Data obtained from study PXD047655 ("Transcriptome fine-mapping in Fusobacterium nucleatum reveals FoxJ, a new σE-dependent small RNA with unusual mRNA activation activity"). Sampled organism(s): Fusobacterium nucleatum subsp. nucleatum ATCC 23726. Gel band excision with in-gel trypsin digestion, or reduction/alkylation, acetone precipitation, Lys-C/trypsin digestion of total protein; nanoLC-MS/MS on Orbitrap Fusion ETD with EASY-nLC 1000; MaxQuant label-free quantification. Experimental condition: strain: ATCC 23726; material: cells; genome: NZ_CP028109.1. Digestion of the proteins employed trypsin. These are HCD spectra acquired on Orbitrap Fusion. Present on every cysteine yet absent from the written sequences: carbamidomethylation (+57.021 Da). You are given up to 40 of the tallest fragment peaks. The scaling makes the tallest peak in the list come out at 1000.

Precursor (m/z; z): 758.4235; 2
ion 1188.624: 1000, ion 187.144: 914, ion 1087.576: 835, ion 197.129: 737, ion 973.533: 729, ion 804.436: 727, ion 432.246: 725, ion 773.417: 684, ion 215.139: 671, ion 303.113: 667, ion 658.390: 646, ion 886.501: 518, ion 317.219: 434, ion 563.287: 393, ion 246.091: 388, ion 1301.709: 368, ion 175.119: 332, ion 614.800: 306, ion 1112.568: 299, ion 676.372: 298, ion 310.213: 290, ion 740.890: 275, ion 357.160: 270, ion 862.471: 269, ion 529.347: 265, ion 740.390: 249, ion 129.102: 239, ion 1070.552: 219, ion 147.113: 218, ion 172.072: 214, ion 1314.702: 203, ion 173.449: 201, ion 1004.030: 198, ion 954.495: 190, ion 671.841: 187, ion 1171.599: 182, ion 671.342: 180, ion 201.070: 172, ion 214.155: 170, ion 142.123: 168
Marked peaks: 175.12 -> y1; 187.14 -> a2; 197.13 -> b2-18; 215.14 -> b2; 310.21 -> b3-18; 529.35 -> y4; 658.39 -> y5; 773.42 -> y6; 886.50 -> y7; 973.53 -> y8; 1070.55 -> y9-17; 1087.58 -> y9; 1171.60 -> y10-17; 1188.62 -> y10; 1301.71 -> y11
Rank 1: ITLTNSLDEQLIR - near certain, 99%
Molecular formula: C65H114N18O23
Mass error: +1.3 ppm
Intensity explained: 52%
Cleavages seen: 9 of 12
Protein match: Nicotinate phosphoribosyltransferase (pncB, D5RBZ8)
Position in protein: 303-315
Organism: Fusobacterium nucleatum